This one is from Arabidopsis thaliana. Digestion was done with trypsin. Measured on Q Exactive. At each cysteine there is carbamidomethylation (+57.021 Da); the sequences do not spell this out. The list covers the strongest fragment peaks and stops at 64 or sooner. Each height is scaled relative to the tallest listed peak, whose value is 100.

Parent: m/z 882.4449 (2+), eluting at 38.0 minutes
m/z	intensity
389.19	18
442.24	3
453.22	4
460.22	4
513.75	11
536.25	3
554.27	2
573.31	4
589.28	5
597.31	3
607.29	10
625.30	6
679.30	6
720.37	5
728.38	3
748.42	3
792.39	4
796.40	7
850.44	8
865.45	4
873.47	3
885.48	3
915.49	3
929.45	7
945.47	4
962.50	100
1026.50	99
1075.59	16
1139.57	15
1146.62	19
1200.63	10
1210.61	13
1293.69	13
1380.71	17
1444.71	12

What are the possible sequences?
- TAFSFALPHIM[Oxidation]GWNR (99%)

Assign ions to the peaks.
513.75 = y8^2; 536.25 = b5-18; 597.31 = y10-17^2; 607.29 = b6-18; 625.30 = b6; 679.30 = y5; 720.37 = b7-18; 728.38 = y6-64; 792.39 = y6; 796.40 = y13^2; 850.44 = prec-64^2; 865.45 = y7-64; 929.45 = y7; 962.50 = y8-64; 1026.50 = y8; 1075.59 = y9-64; 1139.57 = y9; 1146.62 = y10-64; 1210.61 = y10; 1293.69 = y11-64; 1380.71 = y12-64; 1444.71 = y12

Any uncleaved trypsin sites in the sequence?
None present.

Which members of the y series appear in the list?
y5, y6, y7, y8, y9, y10, y12 and y13.

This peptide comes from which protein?
Single-stranded DNA-binding protein WHY2, mitochondrial (WHY2, Q8VYF7), residues 194 to 208; number of other genes with the same peptide: 3.